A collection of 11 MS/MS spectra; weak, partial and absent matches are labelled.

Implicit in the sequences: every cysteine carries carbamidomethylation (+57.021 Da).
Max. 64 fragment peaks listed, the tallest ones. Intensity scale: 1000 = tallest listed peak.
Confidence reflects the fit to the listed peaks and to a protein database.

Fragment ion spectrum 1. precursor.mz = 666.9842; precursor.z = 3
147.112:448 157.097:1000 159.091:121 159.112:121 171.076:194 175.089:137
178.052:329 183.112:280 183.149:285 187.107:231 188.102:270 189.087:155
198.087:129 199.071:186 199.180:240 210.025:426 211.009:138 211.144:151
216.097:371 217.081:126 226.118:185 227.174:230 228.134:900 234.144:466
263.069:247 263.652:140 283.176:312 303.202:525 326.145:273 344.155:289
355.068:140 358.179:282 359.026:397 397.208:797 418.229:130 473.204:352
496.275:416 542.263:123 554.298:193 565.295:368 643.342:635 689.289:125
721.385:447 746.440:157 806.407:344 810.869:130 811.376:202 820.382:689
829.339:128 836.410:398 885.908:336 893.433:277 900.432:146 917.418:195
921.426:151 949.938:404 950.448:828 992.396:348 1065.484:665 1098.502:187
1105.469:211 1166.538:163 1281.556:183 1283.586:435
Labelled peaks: 147.112 [y1]; 303.202 [y3]; 418.229 [y4]; 565.295 [y5]; 721.385 [y7]; 836.410 [y8]; 1098.502 [y10]; 1283.586 [y13]; 820.382 [y17^2]; 885.908 [y18^2]; 921.426 [y19^2]; 949.938 [y20^2]; 157.097 [b2]; 228.134 [b3]; 358.179 [b8^2]; 900.432 [b11]; 811.376 [b10-H2O]; 917.418 [b20-H2O^2]; 950.448 [y20^2 iso1]
Peptide matches:
- VGAMGGNKGGAFDDGVFDGVK with an M+1 precursor (near certain, 99%)

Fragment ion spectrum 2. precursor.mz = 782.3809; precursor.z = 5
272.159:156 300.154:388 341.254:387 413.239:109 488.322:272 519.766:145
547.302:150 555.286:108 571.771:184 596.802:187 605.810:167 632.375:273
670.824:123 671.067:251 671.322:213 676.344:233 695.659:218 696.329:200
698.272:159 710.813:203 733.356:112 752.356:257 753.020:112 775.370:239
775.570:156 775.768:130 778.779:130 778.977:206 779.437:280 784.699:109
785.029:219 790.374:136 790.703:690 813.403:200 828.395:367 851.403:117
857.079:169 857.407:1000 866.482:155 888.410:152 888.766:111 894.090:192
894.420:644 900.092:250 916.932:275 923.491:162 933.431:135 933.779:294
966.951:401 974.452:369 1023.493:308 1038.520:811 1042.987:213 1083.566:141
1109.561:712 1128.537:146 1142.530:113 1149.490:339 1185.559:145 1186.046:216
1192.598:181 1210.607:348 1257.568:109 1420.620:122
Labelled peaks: 547.302 [y4]; 676.344 [y5]; 813.403 [y6]; 1142.530 [y9]; 571.771 [y9^2]; 1257.568 [y10]; 1420.620 [y11]; 710.813 [y11^2]; 916.932 [y15^2]; 974.452 [y16^2]; 1042.987 [y17^2]; 695.659 [y17^3]; 733.356 [y18^3]; 752.356 [y19^3]; 790.374 [y20^3]; 857.079 [y22^3]; 933.431 [y24^3]; 341.254 [b3]; 488.322 [b4]; 632.375 [b6]; 779.437 [b7]; 866.482 [b8]; 923.491 [b9]; 1038.520 [b10]; 519.766 [b10^2]; 1109.561 [b11]; 555.286 [b11^2]; 1210.607 [b12]; 605.810 [b12^2]; 1192.598 [b12-H2O]; 596.802 [b12-H2O^2]; 778.779 [prec-NH3^5]; 778.977 [prec-NH3^5 iso1]; 790.703 [y20^3 iso1]; 857.407 [y22^3 iso1]
Peptide matches:
- KLVFGSFSGDATQSLNGLHN[Deamidated]GNLKYDSNQHEQLMR with an M+1 precursor (very likely, 85%)
- anything else (long shot, 15%)

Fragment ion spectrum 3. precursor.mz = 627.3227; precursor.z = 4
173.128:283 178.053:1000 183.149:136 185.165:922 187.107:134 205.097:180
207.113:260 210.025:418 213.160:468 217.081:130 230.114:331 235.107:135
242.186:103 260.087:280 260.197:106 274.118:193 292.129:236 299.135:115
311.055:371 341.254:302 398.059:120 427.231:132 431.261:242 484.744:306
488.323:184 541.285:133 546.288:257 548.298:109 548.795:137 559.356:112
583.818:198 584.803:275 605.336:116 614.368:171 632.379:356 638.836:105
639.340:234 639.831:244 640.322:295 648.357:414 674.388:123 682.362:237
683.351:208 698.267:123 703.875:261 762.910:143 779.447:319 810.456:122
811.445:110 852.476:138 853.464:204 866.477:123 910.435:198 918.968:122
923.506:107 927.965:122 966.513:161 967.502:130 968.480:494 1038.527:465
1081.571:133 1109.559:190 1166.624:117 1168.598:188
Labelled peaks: 260.197 [y2]; 431.261 [y4]; 546.288 [y5]; 683.351 [y6]; 853.464 [y8]; 427.231 [y8^2]; 967.502 [y9]; 242.186 [b2]; 341.254 [b3]; 488.323 [b4]; 632.379 [b6]; 779.447 [b7]; 866.477 [b8]; 923.506 [b9]; 1038.527 [b10]; 1109.559 [b11]; 639.340 [y12-H2O^2]; 639.831 [y12-NH3^2]; 614.368 [b6-H2O]; 1081.571 [a11]; 260.087 [int. SGD]; 274.118 [int. FGS-H2O]; 292.129 [int. FGS]
Peptide matches:
- KLVFGSFSGDATQSLNGLHN[Deamidated]GNLK with an M+1 precursor (likely, 70%)
- KLVFGSFSGDATQ[Deamidated]SLNGLHNGNLK with an M+1 precursor (long shot, 10%)
- anything else (long shot, 20%)

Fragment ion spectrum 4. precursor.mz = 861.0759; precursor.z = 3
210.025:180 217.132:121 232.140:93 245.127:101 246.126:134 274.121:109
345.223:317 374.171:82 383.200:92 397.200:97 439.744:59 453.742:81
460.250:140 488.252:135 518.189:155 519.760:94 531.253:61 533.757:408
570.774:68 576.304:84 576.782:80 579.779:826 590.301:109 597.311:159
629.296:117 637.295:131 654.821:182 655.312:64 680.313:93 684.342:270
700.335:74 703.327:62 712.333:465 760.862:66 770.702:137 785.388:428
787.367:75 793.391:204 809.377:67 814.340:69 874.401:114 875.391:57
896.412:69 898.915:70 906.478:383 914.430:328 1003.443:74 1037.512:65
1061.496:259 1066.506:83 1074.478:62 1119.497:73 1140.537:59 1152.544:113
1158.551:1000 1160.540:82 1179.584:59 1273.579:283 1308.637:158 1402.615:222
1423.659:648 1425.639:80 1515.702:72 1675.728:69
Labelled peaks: 232.140 [y2]; 345.223 [y3]; 460.250 [y4]; 597.311 [y5]; 684.342 [y6]; 785.388 [y7]; 914.430 [y8]; 1061.496 [y9]; 531.253 [y9^2]; 1158.551 [y10]; 579.779 [y10^2]; 1273.579 [y11]; 637.295 [y11^2]; 1402.615 [y12]; 1515.702 [y13]; 1675.728 [y14]; 770.702 [y19^3]; 680.313 [b6]; 793.391 [b7]; 397.200 [b7^2]; 906.478 [b8]; 453.742 [b8^2]; 1066.506 [b9]; 533.757 [b9^2]; 1179.584 [b10]; 590.301 [b10^2]; 1308.637 [b11]; 654.821 [b11^2]; 1423.659 [b12]; 712.333 [b12^2]; 760.862 [b13^2]; 898.915 [b15^2]; 896.412 [y8-H2O]; 1140.537 [y10-H2O]; 570.774 [y10-H2O^2]; 703.327 [b12-H2O^2]; 217.132 [int. PF-CO]; 245.127 [int. PF]; 246.126 [int. IC-CO]; 274.121 [int. IC]; 374.171 [int. PFE]; 518.189 [int. CIED]
Peptide matches:
- VGN[Deamidated]DRHLICIEDPFETSHDLGR (very likely, 90%)

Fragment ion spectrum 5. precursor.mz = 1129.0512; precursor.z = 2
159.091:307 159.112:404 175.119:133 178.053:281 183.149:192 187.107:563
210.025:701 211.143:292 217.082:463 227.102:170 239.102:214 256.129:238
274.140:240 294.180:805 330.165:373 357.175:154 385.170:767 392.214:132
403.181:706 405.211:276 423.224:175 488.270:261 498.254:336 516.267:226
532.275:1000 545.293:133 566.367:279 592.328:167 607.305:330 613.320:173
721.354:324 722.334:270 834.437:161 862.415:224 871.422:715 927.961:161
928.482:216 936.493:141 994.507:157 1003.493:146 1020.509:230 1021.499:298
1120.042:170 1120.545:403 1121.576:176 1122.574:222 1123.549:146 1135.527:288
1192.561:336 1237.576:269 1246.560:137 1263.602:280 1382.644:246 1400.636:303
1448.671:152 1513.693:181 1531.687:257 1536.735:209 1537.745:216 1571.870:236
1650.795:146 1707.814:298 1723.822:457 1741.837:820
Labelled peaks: 294.180 [y2]; 423.224 [y3]; 1263.602 [y10]; 1531.687 [y12]; 1741.837 [y14]; 871.422 [y14^2]; 927.961 [y15^2]; 187.107 [b2]; 274.140 [b3]; 403.181 [b4]; 516.267 [b5]; 613.320 [b6]; 994.507 [b9]; 405.211 [y3-H2O]; 1020.509 [y8-NH3]; 1135.527 [y9-NH3]; 1246.560 [y10-NH3]; 1382.644 [y11-H2O]; 1513.693 [y12-H2O]; 1723.822 [y14-H2O]; 862.415 [y14-H2O^2]; 256.129 [b3-H2O]; 385.170 [b4-H2O]; 498.254 [b5-H2O]; 159.112 [a2]; 488.270 [a5]; 1120.042 [prec-H2O^2]; 1120.545 [prec-NH3^2]; 183.149 [int. LP-CO]; 211.143 [int. LP]; 217.082 [int. SE]; 330.165 [int. SEL]; 159.091 [immonium W]
Peptide matches:
- SVSELPIMHQ[Ammonia-loss]DW[Oxidation]LNGKEFK (toss-up, 40%)
- anything else (toss-up, 60%)

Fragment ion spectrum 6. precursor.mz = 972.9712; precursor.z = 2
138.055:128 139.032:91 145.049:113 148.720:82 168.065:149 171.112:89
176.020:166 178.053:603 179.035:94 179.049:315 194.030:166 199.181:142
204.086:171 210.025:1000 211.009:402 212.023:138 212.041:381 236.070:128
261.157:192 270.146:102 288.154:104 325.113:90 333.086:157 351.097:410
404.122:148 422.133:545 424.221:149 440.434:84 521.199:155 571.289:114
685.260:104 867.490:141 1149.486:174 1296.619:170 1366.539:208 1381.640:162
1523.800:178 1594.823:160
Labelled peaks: 179.049 [y1]; 236.070 [y2]; 351.097 [y3]; 422.133 [y4]; 521.199 [y5]; 171.112 [b2]; 1523.800 [b16]; 1594.823 [b17]; 333.086 [y3-H2O]; 404.122 [y4-H2O]
Peptide matches:
- VAENGSVAKPVTGDVVAN[Deamidated]GC (very likely, 90%)

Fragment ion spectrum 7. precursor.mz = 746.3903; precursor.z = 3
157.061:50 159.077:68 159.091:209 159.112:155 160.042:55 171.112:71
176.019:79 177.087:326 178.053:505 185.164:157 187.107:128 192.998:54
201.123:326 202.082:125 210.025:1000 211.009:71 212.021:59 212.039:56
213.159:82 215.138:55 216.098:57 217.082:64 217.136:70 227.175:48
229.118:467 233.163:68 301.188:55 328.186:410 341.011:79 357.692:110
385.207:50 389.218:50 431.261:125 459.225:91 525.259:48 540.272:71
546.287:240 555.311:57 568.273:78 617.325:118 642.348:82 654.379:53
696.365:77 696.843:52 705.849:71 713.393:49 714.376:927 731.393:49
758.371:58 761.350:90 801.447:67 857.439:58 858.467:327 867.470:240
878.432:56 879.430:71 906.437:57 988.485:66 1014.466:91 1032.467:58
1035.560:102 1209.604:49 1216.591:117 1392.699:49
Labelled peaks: 431.261 [y4]; 546.287 [y5]; 617.325 [y6]; 714.376 [y7]; 357.692 [y7^2]; 389.218 [b3]; 867.470 [b7]; 1035.560 [b9]; 705.849 [b13^2]; 1392.699 [b13-H2O]; 696.843 [b13-H2O^2]; 233.163 [a2]; 568.273 [int. PAN[Deamidated]GNI]
Peptide matches:
- FLQLHLDPASSNSLPAN[Deamidated]GNIK (very likely, 90%)

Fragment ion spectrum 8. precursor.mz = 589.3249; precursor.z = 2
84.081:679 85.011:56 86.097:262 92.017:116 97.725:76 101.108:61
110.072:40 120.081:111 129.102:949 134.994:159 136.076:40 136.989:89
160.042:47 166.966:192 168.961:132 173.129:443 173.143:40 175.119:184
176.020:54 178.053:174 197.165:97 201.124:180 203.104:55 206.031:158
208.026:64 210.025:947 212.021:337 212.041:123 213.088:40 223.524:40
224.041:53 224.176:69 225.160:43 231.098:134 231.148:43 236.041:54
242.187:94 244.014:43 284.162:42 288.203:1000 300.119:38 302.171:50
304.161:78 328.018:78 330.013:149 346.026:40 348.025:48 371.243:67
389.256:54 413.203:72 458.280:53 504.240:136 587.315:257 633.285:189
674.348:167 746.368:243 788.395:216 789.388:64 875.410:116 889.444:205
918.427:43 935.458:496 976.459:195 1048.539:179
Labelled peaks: 175.119 [y1]; 288.203 [y2]; 587.315 [y5]; 674.348 [y6]; 788.395 [y7]; 935.458 [y8]; 1048.539 [y9]; 242.187 [b2]; 389.256 [b3]; 889.444 [b8]; 918.427 [y8-NH3]; 224.176 [b2-H2O]; 225.160 [b2-NH3]; 371.243 [b3-H2O]; 101.108 [a1]; 300.119 [int. PSD]; 413.203 [int. PSDL]; 84.081 [immonium K-NH3]; 86.097 [immonium L/I]; 120.081 [immonium F]
Peptide matches:
- KLFNSPSDLR with an M+1 precursor (near certain, 99%)

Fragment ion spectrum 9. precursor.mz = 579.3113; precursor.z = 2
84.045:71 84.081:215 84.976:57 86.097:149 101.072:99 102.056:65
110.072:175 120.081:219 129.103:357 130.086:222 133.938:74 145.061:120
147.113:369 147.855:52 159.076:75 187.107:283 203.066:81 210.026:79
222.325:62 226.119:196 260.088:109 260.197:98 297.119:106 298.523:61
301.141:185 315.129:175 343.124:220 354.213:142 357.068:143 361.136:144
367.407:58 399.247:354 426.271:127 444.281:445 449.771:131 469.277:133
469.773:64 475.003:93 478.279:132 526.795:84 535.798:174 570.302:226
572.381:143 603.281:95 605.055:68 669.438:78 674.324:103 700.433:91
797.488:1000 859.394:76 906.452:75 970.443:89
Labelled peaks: 147.113 [y1]; 260.197 [y2]; 444.281 [y4]; 572.381 [y5]; 700.433 [y6]; 797.488 [y7]; 399.247 [y7^2]; 449.771 [y8^2]; 478.279 [y9^2]; 535.798 [y10^2]; 203.066 [b2]; 260.088 [b3]; 361.136 [b4]; 129.103 [y1-H2O]; 130.086 [y1-NH3]; 426.271 [y4-H2O]; 469.277 [y9-H2O^2]; 469.773 [y9-NH3^2]; 526.795 [y10-H2O^2]; 343.124 [b4-H2O]; 570.302 [prec-H2O^2]; 159.076 [int. GT]; 226.119 [int. PQ]; 354.213 [int. PQK]; 84.045 [immonium Q-NH3]; 84.081 [immonium K-NH3]; 86.097 [immonium L/I]; 101.072 [immonium Q]
Peptide matches:
- SN[Deamidated]GTPQKPSLK (near certain, 99%)

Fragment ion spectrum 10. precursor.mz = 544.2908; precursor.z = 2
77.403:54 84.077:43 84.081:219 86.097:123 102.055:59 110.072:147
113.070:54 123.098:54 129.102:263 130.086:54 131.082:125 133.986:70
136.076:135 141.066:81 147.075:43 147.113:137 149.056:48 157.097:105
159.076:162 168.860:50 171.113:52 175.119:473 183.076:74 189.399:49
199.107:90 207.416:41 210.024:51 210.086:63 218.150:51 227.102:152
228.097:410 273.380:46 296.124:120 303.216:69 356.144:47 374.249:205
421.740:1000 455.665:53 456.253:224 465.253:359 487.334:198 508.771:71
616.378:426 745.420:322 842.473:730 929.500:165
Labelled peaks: 175.119 [y1]; 303.216 [y2]; 374.249 [y3]; 487.334 [y4]; 616.378 [y5]; 745.420 [y6]; 842.473 [y7]; 421.740 [y7^2]; 929.500 [y8]; 465.253 [y8^2]; 508.771 [y9^2]; 159.076 [b2]; 456.253 [y8-H2O^2]; 141.066 [b2-H2O]; 228.097 [b3-H2O]; 131.082 [a2]; 199.107 [int. PE-CO]; 227.102 [int. PE]; 356.144 [int. PEE]; 84.081 [immonium K-NH3]; 86.097 [immonium L/I]; 102.055 [immonium E]
Peptide matches:
- ASSPEEIAKR (near certain, 99%)

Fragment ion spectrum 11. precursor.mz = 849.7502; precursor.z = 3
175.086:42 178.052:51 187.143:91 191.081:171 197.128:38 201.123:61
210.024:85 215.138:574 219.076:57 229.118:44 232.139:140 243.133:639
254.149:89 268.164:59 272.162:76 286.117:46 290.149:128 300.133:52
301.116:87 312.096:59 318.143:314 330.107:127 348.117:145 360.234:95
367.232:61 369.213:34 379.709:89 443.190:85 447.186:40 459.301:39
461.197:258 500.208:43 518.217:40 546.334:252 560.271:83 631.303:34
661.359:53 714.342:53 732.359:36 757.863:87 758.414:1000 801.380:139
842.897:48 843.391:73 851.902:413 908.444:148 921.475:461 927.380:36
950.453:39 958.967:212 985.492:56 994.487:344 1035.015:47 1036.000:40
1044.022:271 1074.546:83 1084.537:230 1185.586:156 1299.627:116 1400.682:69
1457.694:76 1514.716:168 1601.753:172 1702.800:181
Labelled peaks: 232.139 [y2]; 360.234 [y3]; 459.301 [y4]; 546.334 [y5]; 661.359 [y6]; 758.414 [y7]; 379.709 [y7^2]; 921.475 [y8]; 1084.537 [y9]; 1185.586 [y10]; 1074.546 [b9]; 732.359 [b14^2]; 447.186 [int. EW[Dioxidation]V]; 560.271 [int. LEW[Dioxidation]V]
Peptide matches:
- RLEW[Dioxidation]VASISSGGSTYYPDSVKGR (long shot, 35%)
- anything else (likely, 65%)

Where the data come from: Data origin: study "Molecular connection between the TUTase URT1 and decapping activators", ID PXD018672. The analysed material came from Arabidopsis thaliana. Proteins were digested with trypsin.